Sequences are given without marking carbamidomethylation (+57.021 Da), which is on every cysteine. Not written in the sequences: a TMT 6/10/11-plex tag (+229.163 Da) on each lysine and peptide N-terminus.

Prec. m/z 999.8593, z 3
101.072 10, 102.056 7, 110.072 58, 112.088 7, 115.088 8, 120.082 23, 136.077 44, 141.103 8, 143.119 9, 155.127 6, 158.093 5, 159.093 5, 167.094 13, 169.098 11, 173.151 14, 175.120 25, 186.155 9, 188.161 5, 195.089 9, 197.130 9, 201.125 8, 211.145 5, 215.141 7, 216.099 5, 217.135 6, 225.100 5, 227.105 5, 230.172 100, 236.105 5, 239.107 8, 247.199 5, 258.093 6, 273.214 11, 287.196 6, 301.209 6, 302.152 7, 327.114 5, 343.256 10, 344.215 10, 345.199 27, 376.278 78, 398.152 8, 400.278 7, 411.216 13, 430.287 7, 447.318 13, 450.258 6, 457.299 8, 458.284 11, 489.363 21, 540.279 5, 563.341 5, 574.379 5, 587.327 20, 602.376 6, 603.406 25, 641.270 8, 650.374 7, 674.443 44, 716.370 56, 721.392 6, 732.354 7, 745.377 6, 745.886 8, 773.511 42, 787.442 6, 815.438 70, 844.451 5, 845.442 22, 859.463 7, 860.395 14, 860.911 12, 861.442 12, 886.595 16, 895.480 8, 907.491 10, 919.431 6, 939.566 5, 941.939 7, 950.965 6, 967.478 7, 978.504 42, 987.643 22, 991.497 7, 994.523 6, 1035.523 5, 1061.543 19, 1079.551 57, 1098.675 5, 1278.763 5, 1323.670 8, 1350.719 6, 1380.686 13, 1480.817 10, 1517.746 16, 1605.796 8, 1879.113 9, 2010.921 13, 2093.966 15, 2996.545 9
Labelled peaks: y1 = 376.278 | y2 = 489.363 | y3 = 603.406 | y4 = 674.443 | y5 = 773.511 | y6 = 886.595 | y7 = 987.643 | y9 = 1278.763 | y11 = 1480.817 | b1 = 345.199 | b2 = 458.284 | b3 = 587.327 | b4 = 716.370 | b5 = 815.438 | b6 = 978.504 | b7 = 1079.551 | b9 = 1323.670 | b10 = 1380.686 | b11 = 1517.746 | b14²⁺ = 941.939 | b15 = 2010.921 | y8-NH3 = 1098.675 | b7-H2O = 1061.543 | b16-H2O = 2093.966 | a2 = 430.287 | a5 = 787.442 | internal-GH-CO = 167.094 | internal-GH = 195.089 | internal-TI-H2O = 197.130 | internal-TI = 215.141 | internal-HS = 225.100 | internal-PFG = 302.152 | internal-PFGHSD = 641.270 | imm(Q) = 101.072 | imm(E) = 102.056 | imm(H) = 110.072 | imm(F) = 120.082 | imm(Y) = 136.077 | whole tag = 230.172
Call: DIEEVYTPFGHSDYQTIVANIK (0.99)
Formula: C131[13C]8H211N29[15N]2O42 | Calculated monoisotopic mass: 2996.5537 Da | Bond coverage: 19 of 21 | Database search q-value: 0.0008 | Stretches of unproven order: P8-F9, S12-D13

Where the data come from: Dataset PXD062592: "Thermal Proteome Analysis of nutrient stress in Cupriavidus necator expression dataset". Species sampled: Cupriavidus necator H16. Recorded for this sample: strain: H16; material: cells. Digest: trypsin. Instrument used: Q Exactive. Note that fragments of known charge are reported as if singly charged.